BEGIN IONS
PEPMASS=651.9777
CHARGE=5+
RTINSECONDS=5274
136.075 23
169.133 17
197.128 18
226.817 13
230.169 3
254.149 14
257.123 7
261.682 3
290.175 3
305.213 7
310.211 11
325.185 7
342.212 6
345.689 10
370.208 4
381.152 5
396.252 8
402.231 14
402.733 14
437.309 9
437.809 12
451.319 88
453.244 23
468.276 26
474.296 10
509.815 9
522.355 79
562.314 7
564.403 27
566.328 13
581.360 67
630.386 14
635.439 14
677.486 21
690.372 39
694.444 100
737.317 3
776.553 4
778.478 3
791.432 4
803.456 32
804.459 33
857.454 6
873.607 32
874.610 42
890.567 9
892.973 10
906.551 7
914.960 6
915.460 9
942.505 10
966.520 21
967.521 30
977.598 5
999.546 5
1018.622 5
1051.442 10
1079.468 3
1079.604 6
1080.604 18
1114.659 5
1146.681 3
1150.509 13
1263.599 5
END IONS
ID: [TMTpro]-YLIPVGAQLLVADQQEVHAGDVIAK[TMTpro] [0.99]
Modifications: a TMTpro tag on the N-terminus and a TMTpro tag on K25; Chemical formula: C136[13C]14H245N33[15N]4O42; Monoisotopic mass: 3254.8524 Da; Cleavages seen: 15 of 24; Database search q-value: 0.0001; Source protein: DNA-directed RNA polymerase subunit beta' (rpoC, Q6MJ10); Residues: 1080-1104; Protein's organism: Bdellovibrio bacteriovorus; Measured neutral mass: 3254.852 Da; Stretches of unproven order: P4-V5, G6-A7, D13-V17, G20-V22
Matched peaks: 136.075 (Imm-Y), 169.133 (PV-CO internal), 197.128 (PV internal), 254.149 (PVG internal), 257.123 (QQ internal), 261.682 (y2²⁺), 305.213 (whole tag), 310.211 (IPV internal), 325.185 (PVGA internal), 370.208 (GAQL internal), 381.152 (HAGD internal), 451.319 (y1), 453.244 (PVGAQ internal), 468.276 (b1), 522.355 (y2), 566.328 (PVGAQL internal), 581.360 (b2), 635.439 (y3), 694.444 (b3), 791.432 (y12-NH3²⁺), 857.454 (y13²⁺), 890.567 (b5), 892.973 (y14²⁺), 906.551 (y6), 942.505 (y15²⁺), 977.598 (y7), 1018.622 (b7), 1114.659 (y8), 1146.681 (b8)
Probable second peptide in the scan: [TMTpro]-GAEQIYIPVLIK[TMTpro], charge 3, m/z 651.41; its peaks: 562.314 (b3), 564.403 (y2), 677.486 (y3), 690.372 (b4), 776.553 (y4), 803.456 (b5), 873.607 (y5), 966.520 (b6), 1079.604 (b7)

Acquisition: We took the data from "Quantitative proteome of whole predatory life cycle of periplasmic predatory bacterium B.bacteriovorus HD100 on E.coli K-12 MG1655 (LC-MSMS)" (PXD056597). The biological material was derived from Bdellovibrio bacteriovorus HD100. Proteins were proteolysed with trypsin. Spectra were acquired on Orbitrap Fusion Lumos.